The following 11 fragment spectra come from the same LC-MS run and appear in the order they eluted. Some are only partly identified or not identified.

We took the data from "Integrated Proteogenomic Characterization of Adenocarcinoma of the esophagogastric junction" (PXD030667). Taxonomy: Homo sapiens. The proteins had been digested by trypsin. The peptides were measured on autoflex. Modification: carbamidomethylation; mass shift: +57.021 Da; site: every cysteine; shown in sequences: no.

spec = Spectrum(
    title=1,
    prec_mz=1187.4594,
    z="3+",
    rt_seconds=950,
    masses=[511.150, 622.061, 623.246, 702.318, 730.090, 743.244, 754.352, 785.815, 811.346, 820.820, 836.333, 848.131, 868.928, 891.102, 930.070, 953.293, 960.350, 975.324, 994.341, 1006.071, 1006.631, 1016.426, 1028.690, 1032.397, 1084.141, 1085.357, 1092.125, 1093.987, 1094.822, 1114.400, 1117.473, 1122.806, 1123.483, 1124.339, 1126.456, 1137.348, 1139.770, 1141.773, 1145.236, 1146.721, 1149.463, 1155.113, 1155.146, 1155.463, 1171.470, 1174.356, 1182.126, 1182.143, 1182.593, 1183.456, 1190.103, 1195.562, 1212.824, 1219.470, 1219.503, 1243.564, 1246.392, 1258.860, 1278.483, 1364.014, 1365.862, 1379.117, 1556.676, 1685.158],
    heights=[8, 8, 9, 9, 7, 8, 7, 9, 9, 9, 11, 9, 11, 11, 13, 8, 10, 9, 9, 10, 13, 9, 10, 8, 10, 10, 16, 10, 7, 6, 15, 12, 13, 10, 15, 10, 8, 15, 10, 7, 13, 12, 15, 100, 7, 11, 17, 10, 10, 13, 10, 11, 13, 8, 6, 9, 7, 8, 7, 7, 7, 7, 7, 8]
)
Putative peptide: no reliable match

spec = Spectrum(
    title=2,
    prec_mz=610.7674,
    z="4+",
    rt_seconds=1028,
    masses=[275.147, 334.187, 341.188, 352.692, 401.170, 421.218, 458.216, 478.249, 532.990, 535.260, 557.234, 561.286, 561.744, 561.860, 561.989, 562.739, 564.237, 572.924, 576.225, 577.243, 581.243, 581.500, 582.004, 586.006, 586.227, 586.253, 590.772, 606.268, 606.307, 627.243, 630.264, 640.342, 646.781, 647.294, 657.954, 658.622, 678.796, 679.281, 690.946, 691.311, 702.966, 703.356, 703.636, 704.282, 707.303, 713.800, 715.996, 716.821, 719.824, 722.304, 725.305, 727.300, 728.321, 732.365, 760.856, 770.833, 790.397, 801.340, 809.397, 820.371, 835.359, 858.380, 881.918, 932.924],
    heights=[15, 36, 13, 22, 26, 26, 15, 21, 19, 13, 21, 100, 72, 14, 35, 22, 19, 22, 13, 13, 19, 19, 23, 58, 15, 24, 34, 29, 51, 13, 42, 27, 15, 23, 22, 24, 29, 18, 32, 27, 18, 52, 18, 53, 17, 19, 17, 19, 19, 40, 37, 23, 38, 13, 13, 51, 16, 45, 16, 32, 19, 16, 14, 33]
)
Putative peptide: unidentified

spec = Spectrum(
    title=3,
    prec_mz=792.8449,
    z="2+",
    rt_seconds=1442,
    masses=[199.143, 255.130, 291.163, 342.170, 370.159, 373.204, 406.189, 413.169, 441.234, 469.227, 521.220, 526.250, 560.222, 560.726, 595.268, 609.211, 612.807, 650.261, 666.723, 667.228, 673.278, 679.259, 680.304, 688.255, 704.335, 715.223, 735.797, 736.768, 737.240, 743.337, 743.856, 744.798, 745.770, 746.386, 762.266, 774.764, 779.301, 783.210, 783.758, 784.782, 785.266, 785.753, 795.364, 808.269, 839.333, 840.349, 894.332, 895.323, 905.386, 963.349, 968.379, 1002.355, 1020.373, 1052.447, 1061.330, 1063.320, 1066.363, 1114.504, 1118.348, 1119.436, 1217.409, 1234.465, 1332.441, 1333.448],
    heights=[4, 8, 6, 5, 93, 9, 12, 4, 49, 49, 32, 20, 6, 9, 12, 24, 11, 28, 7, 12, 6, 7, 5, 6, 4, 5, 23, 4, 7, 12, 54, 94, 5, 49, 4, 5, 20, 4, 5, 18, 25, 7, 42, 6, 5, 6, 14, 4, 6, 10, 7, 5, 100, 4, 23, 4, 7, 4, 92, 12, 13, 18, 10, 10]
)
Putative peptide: unassigned

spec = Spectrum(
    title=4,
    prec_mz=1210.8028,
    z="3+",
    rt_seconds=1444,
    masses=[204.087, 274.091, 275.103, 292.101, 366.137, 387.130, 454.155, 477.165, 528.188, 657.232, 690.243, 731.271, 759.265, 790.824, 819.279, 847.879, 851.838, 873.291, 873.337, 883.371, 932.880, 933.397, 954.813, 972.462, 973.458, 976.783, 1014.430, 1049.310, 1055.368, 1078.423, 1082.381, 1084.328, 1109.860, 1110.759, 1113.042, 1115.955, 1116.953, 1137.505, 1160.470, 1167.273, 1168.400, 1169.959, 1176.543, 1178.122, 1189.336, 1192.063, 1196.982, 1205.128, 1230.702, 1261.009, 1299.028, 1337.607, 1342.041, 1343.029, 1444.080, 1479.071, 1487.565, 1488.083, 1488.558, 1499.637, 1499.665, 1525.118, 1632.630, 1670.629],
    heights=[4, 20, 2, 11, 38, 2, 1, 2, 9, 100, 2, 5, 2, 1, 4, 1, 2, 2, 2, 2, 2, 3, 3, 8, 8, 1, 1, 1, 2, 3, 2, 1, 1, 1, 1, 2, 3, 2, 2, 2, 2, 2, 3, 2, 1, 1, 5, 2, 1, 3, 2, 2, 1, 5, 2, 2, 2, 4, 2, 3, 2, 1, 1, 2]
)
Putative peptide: no confident match

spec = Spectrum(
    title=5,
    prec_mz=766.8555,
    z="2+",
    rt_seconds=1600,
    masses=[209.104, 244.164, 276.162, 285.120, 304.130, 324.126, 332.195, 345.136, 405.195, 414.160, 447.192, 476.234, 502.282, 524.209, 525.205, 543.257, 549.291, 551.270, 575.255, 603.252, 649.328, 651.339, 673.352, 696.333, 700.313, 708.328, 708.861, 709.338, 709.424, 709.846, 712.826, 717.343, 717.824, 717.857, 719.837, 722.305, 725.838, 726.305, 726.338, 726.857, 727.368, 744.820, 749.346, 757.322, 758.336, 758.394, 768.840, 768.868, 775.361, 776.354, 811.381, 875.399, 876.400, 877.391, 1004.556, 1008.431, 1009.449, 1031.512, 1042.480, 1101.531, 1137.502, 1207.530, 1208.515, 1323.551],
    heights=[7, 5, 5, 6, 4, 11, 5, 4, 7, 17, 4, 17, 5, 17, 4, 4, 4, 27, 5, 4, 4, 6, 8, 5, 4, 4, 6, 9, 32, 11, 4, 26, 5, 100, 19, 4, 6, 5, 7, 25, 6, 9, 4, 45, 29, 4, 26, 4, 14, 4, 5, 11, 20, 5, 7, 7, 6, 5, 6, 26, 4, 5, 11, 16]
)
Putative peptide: SNTEPQS[Phospho]PPIASPK 50%
Assigned peaks: y2 244.16, b3-H2O 285.12, b4-H2O 414.16, y10-H3PO4++ 502.28, y10++ 551.27, y7 709.42, precursor-H3PO4++ 717.86, b7-H3PO4 726.31, precursor-NH3++ 758.34, y10 1101.53

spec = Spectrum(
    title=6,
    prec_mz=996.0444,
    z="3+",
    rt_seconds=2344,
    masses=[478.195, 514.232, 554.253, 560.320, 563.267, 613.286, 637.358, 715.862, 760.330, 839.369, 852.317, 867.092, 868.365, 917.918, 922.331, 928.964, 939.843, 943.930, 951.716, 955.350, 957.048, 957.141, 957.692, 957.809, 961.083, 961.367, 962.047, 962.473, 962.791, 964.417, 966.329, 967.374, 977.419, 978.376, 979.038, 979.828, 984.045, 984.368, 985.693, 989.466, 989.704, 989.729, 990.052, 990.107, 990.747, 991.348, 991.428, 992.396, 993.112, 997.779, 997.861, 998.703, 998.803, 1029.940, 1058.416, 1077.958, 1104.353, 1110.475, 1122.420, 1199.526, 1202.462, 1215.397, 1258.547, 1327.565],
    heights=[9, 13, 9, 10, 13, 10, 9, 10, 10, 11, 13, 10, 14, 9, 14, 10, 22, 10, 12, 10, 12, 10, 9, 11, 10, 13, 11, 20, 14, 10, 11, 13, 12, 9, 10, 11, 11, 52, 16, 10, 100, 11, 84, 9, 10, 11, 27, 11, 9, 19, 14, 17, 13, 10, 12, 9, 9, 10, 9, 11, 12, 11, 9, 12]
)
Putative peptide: no reliable match

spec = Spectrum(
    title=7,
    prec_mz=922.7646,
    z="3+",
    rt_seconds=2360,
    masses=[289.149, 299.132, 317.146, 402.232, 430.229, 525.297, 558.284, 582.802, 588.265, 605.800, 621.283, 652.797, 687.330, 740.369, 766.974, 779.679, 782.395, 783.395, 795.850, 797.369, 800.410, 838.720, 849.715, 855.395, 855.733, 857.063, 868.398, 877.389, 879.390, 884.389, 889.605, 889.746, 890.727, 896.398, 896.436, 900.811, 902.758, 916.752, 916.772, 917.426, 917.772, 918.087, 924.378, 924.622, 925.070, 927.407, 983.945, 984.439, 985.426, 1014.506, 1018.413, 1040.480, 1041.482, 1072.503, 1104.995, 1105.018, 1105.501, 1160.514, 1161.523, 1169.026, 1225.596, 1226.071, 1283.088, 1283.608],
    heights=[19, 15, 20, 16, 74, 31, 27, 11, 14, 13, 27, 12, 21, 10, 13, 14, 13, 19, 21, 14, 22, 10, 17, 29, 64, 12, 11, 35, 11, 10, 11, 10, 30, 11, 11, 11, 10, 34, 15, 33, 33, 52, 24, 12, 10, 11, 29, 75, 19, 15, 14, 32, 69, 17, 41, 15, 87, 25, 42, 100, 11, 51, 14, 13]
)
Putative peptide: unknown

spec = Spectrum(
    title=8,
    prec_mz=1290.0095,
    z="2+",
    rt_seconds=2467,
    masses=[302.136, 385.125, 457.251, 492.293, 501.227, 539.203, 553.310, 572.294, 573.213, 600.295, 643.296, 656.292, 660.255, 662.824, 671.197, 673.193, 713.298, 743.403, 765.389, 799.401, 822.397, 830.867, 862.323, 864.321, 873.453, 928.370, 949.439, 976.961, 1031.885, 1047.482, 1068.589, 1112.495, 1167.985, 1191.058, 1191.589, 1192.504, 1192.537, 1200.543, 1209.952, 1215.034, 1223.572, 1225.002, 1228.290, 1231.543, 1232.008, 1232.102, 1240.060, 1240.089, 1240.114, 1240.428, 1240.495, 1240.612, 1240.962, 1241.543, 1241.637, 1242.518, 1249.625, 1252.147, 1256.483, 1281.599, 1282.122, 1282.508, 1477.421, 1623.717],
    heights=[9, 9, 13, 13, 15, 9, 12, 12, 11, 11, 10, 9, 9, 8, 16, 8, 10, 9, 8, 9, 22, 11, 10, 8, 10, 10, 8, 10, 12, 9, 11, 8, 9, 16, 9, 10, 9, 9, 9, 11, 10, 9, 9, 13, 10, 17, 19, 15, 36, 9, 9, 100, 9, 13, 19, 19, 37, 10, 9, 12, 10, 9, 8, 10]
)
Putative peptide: QETAAVCGET[Phospho]DEEAGESGGEGIFR 35%; else QETAAVCGETDEEAGES[Phospho]GGEGIFR 20%
Same sequence; the site is what is uncertain.
Assigned peaks (first sequence): y4 492.29, b5 501.23, b6 600.30, y8 822.40, b9-H2O 928.37, y22-H3PO4++ 1112.50

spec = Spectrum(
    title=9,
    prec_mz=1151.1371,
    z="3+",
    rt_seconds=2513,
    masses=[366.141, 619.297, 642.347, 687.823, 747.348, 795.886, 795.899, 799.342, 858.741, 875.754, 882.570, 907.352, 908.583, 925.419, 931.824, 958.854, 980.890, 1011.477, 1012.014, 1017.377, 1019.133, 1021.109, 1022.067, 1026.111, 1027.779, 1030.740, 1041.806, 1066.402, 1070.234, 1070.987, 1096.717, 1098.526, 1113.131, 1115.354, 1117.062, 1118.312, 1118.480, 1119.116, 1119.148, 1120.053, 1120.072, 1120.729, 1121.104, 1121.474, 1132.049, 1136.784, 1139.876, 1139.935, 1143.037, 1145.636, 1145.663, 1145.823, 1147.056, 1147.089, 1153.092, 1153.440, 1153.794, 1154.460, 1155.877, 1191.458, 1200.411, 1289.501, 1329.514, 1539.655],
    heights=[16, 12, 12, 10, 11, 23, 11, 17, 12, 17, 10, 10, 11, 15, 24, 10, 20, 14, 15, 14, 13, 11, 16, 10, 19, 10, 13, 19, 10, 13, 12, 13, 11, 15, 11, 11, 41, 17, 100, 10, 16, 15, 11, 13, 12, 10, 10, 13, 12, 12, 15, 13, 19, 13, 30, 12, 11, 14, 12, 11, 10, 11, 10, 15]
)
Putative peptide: no peptide assigned

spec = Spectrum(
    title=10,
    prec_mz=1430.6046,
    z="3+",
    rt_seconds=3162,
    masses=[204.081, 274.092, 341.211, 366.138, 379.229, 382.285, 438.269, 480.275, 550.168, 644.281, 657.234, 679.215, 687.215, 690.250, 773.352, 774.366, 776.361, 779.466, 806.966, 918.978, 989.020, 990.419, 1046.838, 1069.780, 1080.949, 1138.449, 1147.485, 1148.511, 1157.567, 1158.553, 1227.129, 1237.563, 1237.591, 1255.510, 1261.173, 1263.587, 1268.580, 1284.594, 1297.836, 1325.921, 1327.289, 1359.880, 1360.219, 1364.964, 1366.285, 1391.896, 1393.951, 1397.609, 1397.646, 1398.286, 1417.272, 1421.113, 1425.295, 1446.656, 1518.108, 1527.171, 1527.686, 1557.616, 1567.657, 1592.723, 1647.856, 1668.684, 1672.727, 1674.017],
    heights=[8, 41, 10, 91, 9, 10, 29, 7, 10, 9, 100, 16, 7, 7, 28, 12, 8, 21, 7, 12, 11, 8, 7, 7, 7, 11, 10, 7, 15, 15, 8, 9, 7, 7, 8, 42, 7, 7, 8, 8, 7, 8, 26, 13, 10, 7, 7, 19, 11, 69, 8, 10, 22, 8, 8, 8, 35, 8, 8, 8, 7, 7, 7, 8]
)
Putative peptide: not identified

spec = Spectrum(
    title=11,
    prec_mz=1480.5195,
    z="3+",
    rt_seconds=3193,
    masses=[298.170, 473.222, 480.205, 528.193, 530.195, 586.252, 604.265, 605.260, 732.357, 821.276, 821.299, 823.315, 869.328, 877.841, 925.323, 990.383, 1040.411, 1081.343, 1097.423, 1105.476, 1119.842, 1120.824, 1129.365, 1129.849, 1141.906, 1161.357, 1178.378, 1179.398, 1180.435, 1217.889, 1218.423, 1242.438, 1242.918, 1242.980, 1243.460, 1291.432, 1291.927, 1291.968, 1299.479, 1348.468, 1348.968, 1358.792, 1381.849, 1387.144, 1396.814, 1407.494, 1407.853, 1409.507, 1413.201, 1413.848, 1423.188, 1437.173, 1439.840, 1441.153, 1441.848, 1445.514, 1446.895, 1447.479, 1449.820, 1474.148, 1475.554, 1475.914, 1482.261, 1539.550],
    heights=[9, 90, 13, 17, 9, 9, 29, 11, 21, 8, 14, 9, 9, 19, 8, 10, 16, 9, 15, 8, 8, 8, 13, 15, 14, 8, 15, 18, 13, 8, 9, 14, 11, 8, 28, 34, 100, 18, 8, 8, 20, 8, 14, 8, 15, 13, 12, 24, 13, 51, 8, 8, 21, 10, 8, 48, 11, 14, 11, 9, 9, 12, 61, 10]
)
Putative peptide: unidentified